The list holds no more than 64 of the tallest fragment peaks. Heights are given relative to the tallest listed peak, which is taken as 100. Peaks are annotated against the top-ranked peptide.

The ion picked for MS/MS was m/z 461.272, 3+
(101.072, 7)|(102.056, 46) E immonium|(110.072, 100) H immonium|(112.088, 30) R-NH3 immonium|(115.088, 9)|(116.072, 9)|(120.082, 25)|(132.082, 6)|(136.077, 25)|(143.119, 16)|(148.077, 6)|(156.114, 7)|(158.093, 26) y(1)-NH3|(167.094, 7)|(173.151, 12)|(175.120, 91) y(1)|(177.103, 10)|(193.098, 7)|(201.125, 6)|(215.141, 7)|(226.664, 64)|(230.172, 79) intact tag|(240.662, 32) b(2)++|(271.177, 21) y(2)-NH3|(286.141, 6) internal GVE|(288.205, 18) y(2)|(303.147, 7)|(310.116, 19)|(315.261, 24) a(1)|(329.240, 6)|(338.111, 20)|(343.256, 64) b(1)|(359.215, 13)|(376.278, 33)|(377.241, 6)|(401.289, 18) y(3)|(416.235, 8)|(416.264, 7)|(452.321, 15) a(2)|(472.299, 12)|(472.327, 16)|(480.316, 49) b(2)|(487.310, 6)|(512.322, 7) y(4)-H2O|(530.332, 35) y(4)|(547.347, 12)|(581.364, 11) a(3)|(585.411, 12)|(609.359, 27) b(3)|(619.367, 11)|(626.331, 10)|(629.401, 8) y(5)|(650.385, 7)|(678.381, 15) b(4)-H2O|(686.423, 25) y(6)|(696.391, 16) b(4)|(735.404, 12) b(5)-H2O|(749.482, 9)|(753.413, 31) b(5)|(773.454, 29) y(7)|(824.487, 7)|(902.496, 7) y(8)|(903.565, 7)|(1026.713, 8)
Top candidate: [TMT6plex]-LHESGVEILR, probability 99%
Chemical formula: C58[13C]4H105N16[15N]O18
Calculated monoisotopic mass: 1380.7928 Da
Cleavages seen: 9 of 9
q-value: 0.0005
Precursor neutral mass: 1380.794 Da
Residues whose order the peaks leave open: none

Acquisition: The sample was obtained from Cupriavidus necator H16. Experimental condition: strain: H16; material: cells. Cleaved with trypsin. Measurements were performed with Q Exactive as the instrument. Fragment peaks have been charge-reduced to 1+ wherever their charge could be determined.